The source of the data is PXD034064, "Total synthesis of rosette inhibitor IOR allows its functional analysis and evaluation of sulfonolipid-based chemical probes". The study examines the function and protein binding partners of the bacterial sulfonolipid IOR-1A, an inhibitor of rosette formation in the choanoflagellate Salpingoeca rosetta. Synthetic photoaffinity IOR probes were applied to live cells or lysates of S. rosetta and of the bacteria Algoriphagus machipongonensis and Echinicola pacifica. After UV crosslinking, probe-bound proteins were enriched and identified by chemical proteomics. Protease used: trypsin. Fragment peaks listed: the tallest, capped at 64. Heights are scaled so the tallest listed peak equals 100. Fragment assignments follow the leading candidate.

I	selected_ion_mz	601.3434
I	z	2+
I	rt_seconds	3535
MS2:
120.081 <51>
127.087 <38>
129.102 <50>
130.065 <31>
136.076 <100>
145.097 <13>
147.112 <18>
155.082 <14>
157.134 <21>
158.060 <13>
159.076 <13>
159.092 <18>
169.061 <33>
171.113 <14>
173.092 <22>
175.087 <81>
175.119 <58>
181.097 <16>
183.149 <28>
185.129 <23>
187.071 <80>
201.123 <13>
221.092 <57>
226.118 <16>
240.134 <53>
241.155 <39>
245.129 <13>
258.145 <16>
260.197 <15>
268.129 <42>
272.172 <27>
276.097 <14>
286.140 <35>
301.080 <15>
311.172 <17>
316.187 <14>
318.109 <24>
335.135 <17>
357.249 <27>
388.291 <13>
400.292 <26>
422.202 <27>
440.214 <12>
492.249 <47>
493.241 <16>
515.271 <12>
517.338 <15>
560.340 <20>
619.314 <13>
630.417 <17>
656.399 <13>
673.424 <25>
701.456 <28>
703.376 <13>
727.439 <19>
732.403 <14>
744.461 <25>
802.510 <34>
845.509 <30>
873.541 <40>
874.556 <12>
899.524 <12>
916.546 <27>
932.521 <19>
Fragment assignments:
147.112	y1 +K
260.197	y2 +L
560.340	y4 +EK[Carbamyl]
673.424	y5 +I
744.461	y6 +A
845.509	y7 +T
916.546	y8 +A
187.071	b2 +EG
286.140	b3 +V
129.102	y1-18
656.399	y5-17
727.439	y6-17
899.524	y8-17
169.061	b2-18
268.129	b3-18
440.214	b5-18
159.076	a2
258.145	a3
First choice: EGVATAIEK[Carbamyl]LK, probability 85%
Mods: carbamylation on K9 | Molecular formula: C52H92N14O18 | Mass error: +0.7 ppm | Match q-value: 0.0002 | Species: Salpingoeca rosetta | Measured neutral mass: 1200.672 Da | Residues the ladder does not order: E1-G2, E8-K9